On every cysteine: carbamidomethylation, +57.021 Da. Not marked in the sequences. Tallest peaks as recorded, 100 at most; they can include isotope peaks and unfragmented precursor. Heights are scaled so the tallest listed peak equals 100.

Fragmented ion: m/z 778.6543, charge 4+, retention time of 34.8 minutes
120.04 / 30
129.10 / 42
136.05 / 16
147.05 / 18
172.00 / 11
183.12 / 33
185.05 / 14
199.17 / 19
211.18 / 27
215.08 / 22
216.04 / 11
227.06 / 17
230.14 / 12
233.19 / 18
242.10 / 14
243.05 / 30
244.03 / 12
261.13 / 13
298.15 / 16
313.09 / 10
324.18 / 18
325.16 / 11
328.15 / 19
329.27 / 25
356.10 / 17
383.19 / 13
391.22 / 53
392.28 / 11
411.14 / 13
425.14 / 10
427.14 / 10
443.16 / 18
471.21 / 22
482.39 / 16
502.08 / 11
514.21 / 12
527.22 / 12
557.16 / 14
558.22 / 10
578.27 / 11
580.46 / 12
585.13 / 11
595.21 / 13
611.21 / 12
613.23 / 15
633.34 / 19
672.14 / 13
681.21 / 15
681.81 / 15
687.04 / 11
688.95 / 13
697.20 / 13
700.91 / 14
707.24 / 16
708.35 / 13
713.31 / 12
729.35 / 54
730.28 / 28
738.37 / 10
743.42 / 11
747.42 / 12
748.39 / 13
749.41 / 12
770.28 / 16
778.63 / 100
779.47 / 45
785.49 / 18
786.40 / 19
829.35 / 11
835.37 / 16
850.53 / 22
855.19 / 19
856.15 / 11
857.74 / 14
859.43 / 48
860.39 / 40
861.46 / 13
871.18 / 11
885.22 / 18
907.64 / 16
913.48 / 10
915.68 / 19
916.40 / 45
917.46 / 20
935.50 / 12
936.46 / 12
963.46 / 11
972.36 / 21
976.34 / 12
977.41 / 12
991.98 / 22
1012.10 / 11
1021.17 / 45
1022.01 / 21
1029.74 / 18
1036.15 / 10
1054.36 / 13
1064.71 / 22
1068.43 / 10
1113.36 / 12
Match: GGGALSAVAATQSPIIFIGTGEHIDDLEPFK (0.99)
Elemental formula: C140H219N35O45
Precursor error: -1.4 ppm
Bonds covered: 19 of 30
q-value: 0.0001
Protein: Signal recognition particle 54 kDa protein (Srp54k, Q8T3P8)
Measured neutral mass: 3110.588 Da
Annotated peaks:
391.22 y3
859.43 y15²⁺
1021.17 y18²⁺
916.40 y16²⁺
129.10 y1-H2O
243.05 b4
120.04 immonium F
1064.71 y19²⁺
972.36 y17²⁺
633.34 y5
147.05 y1
443.16 b6
356.10 b5
613.23 b8
700.91 y12²⁺
748.39 y6
595.21 b8-H2O
514.21 b7
976.34 y8
1113.36 y9
935.50 b21²⁺
611.21 y16³⁺
172.00 b3
392.28 y3 iso1
1068.43 b23²⁺
425.14 b6-H2O

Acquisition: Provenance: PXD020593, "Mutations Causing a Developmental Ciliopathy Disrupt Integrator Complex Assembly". Organisms in this study: Drosophila melanogaster and Homo sapiens. Nuclear extracts, anti-FLAG agarose immunoprecipitation, S-Trap digestion with trypsin; nanoLC-MS/MS on C18 PepMap column, Orbitrap Fusion, positive mode top-speed DDA with ion-trap CID MS/MS, label free. Recorded for this sample: strain: S2. The peptides come from proteins digested with trypsin. What were the spectra measured on? Orbitrap Fusion. Fragment masses are of low resolution, good to about 0.5 m/z.